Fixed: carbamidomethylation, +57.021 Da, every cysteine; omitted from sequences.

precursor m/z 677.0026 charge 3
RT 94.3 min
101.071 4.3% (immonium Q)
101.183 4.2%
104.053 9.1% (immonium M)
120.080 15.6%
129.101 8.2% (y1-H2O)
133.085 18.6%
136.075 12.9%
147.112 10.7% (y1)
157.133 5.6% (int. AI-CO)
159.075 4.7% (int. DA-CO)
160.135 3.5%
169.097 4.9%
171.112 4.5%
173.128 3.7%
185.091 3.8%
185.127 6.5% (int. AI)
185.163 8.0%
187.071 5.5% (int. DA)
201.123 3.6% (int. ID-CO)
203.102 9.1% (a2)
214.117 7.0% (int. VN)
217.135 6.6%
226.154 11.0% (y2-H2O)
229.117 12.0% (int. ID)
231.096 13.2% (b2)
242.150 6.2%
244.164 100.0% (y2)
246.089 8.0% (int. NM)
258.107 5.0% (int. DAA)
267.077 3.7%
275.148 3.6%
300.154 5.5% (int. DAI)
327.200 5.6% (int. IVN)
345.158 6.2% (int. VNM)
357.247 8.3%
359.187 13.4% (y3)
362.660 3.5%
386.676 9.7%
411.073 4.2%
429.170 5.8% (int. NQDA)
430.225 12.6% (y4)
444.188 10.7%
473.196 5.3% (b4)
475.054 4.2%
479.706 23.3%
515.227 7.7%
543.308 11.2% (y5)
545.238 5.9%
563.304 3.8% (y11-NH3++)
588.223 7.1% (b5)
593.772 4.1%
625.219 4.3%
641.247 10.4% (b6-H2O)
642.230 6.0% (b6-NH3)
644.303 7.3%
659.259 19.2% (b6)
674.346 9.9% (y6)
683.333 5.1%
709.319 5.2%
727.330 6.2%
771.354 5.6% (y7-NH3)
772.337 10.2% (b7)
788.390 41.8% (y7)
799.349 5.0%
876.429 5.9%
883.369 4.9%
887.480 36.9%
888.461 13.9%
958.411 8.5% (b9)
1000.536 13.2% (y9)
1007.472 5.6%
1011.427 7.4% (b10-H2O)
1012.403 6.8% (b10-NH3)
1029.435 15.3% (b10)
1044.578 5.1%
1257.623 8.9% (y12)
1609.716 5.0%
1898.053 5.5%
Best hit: TENQDAIDAAIVNMLADPK (99%)
Mods: none
Elemental formula: C85H141N23O32S
Mass error: +1.3 ppm
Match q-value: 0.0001
Precursor neutral mass: 2027.986 Da
Order taken from the database: T1-E2, N3-Q4, D8-A9, I11-V12

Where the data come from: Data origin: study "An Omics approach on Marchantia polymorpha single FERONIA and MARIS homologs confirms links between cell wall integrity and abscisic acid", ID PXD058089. Source species: Marchantia polymorpha. Experimental condition: run type: fraction series; material: thallus with rhizoids; pooled conditions: Tak-1, Tak-2, Mpfer-1, Mpmri-1; extract: strong cation exchange fractionation; fraction: SCX fraction 6. Protease used: trypsin. Recorded with HCD fragmentation (instrument: Q Exactive Plus).